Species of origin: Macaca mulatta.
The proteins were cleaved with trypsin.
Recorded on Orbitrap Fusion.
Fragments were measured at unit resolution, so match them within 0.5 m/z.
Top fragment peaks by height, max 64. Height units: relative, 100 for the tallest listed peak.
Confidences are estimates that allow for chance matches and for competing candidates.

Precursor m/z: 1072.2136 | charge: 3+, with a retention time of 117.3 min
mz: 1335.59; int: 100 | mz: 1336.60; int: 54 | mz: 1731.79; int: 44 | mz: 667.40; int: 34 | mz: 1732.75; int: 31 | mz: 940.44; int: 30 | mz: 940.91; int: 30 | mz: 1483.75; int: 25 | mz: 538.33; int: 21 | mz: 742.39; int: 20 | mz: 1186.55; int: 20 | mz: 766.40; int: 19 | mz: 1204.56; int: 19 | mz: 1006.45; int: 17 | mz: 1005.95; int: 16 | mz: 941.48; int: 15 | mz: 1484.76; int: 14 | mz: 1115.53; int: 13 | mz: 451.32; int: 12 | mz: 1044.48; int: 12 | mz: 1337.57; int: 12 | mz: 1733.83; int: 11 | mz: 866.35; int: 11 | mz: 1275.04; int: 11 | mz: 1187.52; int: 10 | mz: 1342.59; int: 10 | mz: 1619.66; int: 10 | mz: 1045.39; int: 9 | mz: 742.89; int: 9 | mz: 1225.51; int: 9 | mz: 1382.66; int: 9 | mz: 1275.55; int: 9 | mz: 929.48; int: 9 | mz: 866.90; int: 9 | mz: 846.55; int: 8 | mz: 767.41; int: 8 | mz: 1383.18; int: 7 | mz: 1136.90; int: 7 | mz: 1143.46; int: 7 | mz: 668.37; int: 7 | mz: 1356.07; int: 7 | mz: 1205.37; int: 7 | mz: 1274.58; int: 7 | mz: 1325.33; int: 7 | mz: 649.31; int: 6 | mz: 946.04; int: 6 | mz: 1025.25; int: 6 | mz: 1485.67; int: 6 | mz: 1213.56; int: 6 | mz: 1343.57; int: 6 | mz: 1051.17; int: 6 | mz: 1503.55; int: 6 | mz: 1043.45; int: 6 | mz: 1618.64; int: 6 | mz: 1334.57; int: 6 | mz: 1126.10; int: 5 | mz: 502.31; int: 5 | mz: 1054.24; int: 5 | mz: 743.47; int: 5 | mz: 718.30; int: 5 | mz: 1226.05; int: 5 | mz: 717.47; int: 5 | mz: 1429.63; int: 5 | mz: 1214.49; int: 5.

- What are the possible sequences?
  #1 [TMTpro]-LAEVENDEMPADLPSLAADYVESK[TMTpro], 99%

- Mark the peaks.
  451.32 (y1) | 538.33 (y2) | 667.40 (y3) | 766.40 (y4) | 929.48 (y5) | 1044.48 (y6) | 1115.53 (y7) | 1186.55 (y8) | 1483.75 (y11) | 742.39 (y11^2+) | 940.44 (y15^2+) | 717.47 (b4) | 846.55 (b5) | 1204.56 (b8) | 1335.59 (b9) | 1503.55 (b11) | 1618.64 (b12) | 1731.79 (b13) | 866.35 (b13^2+) | 1143.46 (b19^2+) | 1225.51 (b20^2+) | 1275.04 (b21^2+) | 1382.66 (b23^2+) | 649.31 (y3-H2O) | 1005.95 (y16^2+ or b16-H2O^2+) | 668.37 (y3 isotope) | 767.41 (y4 isotope) | 1045.39 (y6 isotope) | 1205.37 (b8 isotope) | 1336.60 (b9 isotope) | 1484.76 (y11 isotope) | 1732.75 (b13 isotope)

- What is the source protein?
  Albumin (ALB, Q28522), residues 306 to 329 (shared; other genes: 1).

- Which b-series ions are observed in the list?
  b4, b5, b8, b9, b11, b12, b13, b19, b20, b21 and b23.